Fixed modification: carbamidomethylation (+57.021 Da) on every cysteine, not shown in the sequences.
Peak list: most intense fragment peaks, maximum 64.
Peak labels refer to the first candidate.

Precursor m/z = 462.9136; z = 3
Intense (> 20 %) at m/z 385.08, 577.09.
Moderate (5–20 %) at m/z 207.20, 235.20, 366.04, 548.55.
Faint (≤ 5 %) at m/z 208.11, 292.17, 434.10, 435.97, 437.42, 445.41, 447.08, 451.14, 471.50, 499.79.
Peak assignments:
mz,ion
499.79,y10++
548.55,y11++ +P
577.09,y12++ +G
235.20,b2 +SF
292.17,b3 +G
207.20,a2
366.04,b8++ or y11+++
385.08,y12+++ or b9-H2O++
Candidate: SFGPGANVGRPART (prob. 0.90)
PTMs: none
Elemental formula: C59H95N21O18
Calculated mass: 1385.7164 Da
Mass error: +1.9 ppm
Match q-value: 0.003
Observed mass: 1385.719 Da

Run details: The sample comes from Homo sapiens. Sample details: method: Orbitrap Fusion Lumos, chymotrypsin digest, CID. Proteolysis was carried out with chymotrypsin. Note that fragmentation was by CID. Fragment masses are of low resolution, good to about 0.5 m/z.